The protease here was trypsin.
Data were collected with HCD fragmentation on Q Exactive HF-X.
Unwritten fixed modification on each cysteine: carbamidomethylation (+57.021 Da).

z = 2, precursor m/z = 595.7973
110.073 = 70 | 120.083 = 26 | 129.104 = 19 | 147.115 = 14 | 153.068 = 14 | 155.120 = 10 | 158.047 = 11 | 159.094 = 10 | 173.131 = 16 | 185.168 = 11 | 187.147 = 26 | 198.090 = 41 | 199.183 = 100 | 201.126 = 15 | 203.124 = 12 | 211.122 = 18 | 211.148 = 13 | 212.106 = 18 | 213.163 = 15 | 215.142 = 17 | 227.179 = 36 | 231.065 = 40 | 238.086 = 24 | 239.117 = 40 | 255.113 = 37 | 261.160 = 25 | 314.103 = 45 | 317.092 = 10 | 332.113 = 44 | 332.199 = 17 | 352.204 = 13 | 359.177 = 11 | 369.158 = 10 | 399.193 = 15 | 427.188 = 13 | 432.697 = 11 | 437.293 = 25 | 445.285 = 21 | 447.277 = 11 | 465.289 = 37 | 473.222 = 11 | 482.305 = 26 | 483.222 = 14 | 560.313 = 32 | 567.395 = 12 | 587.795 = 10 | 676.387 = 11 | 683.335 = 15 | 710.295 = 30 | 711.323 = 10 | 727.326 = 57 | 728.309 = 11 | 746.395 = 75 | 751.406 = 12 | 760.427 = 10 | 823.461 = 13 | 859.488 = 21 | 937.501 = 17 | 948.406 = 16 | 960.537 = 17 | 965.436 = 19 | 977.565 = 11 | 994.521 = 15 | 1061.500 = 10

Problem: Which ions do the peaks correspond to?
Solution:
| m/z | ion |
|---|---|
| 129.104 | y1-18 |
| 147.115 | y1 |
| 159.094 | imm W |
| 231.065 | b2 |
| 261.160 | y2 |
| 314.103 | b3-18 |
| 332.113 | b3 |
| 332.199 | y3 |
| 427.188 | b4-18 |
| 445.285 | y4 |
| 560.313 | y5 |
| 746.395 | y6 |
| 859.488 | y7 |
| 960.537 | y8 |

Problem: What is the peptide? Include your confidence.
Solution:
1) N[Deamidated]DTLWDLANK [0.98]

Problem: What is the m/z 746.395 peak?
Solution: Ion y6 is the peak at m/z 746.395: the last 6 residues (WDLANK), charge 1+.

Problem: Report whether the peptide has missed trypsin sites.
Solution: No site was missed.

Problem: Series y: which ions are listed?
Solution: y1, y2, y3, y4, y5, y6, y7 and y8.

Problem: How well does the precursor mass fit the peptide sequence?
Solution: Theory gives m/z 595.7880; the error is then +15.6 ppm.